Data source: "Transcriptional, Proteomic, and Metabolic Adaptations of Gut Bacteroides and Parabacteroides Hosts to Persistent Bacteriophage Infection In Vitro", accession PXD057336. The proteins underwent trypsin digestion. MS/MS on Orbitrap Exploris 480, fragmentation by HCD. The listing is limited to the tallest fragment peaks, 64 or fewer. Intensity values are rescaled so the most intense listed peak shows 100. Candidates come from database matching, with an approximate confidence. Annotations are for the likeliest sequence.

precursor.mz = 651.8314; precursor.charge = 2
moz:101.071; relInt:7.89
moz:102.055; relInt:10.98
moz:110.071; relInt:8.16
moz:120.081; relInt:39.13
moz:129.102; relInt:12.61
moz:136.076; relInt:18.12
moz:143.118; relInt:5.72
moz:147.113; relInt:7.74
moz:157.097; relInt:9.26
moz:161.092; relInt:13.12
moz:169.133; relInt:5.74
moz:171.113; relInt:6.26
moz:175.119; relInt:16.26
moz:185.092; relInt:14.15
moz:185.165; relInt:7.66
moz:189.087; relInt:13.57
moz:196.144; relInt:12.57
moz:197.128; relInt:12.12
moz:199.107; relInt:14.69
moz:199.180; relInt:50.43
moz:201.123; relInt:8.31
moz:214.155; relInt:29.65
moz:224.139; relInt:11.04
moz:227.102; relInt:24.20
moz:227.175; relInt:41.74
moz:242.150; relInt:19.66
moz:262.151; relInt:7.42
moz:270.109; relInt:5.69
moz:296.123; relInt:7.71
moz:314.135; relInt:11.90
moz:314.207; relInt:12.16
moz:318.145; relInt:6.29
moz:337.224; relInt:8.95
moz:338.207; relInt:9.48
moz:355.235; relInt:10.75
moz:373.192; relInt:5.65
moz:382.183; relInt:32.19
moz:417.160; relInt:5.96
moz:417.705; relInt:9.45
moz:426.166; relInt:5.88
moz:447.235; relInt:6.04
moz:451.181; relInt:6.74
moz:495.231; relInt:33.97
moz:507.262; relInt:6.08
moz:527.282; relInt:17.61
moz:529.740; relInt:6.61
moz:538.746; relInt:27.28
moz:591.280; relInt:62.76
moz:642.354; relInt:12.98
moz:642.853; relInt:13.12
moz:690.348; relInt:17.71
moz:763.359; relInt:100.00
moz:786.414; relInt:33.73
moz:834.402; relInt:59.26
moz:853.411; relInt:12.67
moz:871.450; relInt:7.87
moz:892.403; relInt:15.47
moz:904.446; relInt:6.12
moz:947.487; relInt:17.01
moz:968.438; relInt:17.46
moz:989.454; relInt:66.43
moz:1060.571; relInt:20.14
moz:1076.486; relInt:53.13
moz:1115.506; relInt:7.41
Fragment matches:
mz,ion
102.055,immonium E
175.119,y1
199.180,a2
227.175,b2
262.151,y2
296.123,internal SPE-H2O
314.135,internal SPE
314.207,b3
382.183,y6 2+
495.231,y8 2+
529.740,y9-H2O 2+
538.746,y9 2+
763.359,y6
892.403,y7
989.454,y8
1076.486,y9
Top candidate: LLSPEPC[+57.0215]MLSR [secure, 99%]
Modified residues: carbamidomethylation on C7
Monoisotopic mass: 1301.6472 Da
Precursor error: +0.8 ppm
Matched intensity: 42%
Bonds covered: 6 of 10
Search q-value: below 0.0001
Neutral mass: 1301.648 Da
Likely also present: TSFDYVPEM[+15.9949]AK [z=2] - y1 147.113, b2 189.087, b4 451.181, y5 591.280, y6 690.348, y7 853.411, y8 968.438, y9 1115.506